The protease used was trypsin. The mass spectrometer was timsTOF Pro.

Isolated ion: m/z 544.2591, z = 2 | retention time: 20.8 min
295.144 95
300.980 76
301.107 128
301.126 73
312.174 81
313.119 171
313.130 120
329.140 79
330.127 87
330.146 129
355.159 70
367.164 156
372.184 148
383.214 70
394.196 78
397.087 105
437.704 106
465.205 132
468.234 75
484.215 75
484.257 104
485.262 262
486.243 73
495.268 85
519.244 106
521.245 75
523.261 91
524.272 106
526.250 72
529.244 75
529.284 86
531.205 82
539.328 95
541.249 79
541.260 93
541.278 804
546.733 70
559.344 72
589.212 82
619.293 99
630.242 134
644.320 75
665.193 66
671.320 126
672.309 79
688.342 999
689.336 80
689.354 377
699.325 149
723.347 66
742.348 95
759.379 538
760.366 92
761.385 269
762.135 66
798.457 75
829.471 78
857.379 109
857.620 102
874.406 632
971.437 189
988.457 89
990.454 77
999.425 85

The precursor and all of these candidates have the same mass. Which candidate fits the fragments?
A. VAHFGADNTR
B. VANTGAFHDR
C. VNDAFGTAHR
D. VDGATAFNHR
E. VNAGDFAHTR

The answer is VNDAFGTAHR, option C. Matched b and y fragment ions: 1 for A, 1 for B, 10 for C, 3 for D and 4 for E.

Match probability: 99%
Annotation:
295.144	y2-NH3
312.174	y2
329.140	b3
383.214	y3
437.704	y8^2
484.257	y4
523.261	y5-H2O
541.278	y5
671.320	y6-NH3
688.342	y6
742.348	y7-NH3
759.379	y7
857.379	y8-NH3
874.406	y8
971.437	y9-NH3
988.457	y9